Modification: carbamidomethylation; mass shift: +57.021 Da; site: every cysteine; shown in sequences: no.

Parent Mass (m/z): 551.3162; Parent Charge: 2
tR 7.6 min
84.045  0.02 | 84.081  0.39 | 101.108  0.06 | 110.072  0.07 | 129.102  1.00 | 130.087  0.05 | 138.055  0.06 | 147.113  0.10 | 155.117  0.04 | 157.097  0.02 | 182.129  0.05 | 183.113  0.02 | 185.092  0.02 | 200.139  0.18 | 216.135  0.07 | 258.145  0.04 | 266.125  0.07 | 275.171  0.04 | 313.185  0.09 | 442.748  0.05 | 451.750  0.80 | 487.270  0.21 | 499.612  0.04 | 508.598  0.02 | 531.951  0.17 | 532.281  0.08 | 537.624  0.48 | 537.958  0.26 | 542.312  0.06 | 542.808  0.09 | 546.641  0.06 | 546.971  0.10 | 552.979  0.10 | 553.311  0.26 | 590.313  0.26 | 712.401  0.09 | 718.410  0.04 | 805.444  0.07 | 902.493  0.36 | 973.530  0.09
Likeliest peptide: KAPSKPSASTK
Conf.: 99%
Other candidates: none
Modifications: none
Molecular formula: C47H84N14O16
Bonds covered: 6 of 10
Protein match: DNA ligase 3 (LIG3, P49916)
Fragment ions: 84.081 Imm-K-NH3, 101.108 a(1), 129.102 y(1)-H2O, 130.087 y(1)-NH3, 147.113 y(1), 157.097 internal-PS-CO, 182.129 b(2)-H2O, 183.113 b(2)-NH3, 185.092 internal-PS, 200.139 b(2), 216.135 internal-SK, 313.185 internal-PSK, 442.748 y(9)-H2O++, 451.750 y(9)++, 487.270 y(10)++, 542.312 parent-H2O++, 542.808 parent-NH3++, 590.313 y(6), 718.410 y(7), 805.444 y(8), 902.493 y(9), 973.530 y(10)

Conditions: The sample comes from Homo sapiens. Conditions of this sample: material: peripheral blood mononuclear cell nuclear extract; treatment: none (nuclear proteome); extract: nuclear extract, FASP digest; method: label-free, SAX fractionation; fraction: SAX pH 11. The sample was digested using trypsin. Spectra were acquired by HCD fragmentation.